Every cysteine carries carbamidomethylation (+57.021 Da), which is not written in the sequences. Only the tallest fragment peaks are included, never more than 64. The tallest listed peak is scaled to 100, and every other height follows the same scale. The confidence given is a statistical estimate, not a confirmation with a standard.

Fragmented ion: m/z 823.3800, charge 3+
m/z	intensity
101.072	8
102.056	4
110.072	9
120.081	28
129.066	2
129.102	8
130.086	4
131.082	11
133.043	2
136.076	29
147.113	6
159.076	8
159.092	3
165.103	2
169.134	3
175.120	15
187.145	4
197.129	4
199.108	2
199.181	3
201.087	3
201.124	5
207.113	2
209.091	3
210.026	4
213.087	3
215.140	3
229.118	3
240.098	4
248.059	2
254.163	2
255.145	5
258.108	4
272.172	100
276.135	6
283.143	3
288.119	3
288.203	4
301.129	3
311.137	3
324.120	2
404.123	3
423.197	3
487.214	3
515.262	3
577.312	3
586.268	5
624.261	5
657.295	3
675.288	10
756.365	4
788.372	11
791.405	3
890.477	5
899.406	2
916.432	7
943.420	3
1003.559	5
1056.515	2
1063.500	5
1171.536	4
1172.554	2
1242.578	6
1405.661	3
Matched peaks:
ion	m/z
y1 +R	175.120
y2 +P	272.172
y4 +QD	515.262
y5 +C	675.288
y6 +L	788.372
y7 +Q	916.432
y8 +F	1063.500
b2 +SA	159.076
b3 +E	288.119
b5 +QA	487.214
b9	943.420
b10 +I	1056.515
b11 +D	1171.536
b11^2	586.268
b12 +A	1242.578
y2-H2O	254.163
y2-NH3	255.145
y7-NH3	899.406
a2	131.082
internal AE	201.087
internal ID-CO	201.124
internal DP	213.087
internal ID	229.118
internal EQ-H2O	240.098
internal EQ	258.108
internal FQ	276.135
internal YF-CO	283.143
internal YH	301.129
internal YF	311.137
internal CQD	404.123
internal HGID	423.197
Imm-Q	101.072
Imm-E	102.056
Imm-H	110.072
Imm-F	120.081
Imm-C(cam)	133.043
Imm-Y	136.076
First choice: SAEQAVYHGIDAYFQLCQDPR (0.99)
Mods: only the fixed ones; Formula: C108H158N30O35S; Error: -1.8 ppm; Matched intensity: 78%; Bond coverage: 14 of 20; Protein: T-complex protein 1 subunit theta-like 2 (CCT8L2, Q96SF2); Protein positions: 387-407; Observed mass: 2467.118 Da; Order not fixed by the main ion series: S1-A2, Q4-A5, V6-G9, Q18-D19

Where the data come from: Sample: Homo sapiens. Conditions of this sample: material: ejaculated spermatozoa. The peptides come from proteins digested with trypsin. Fragmentation type: HCD.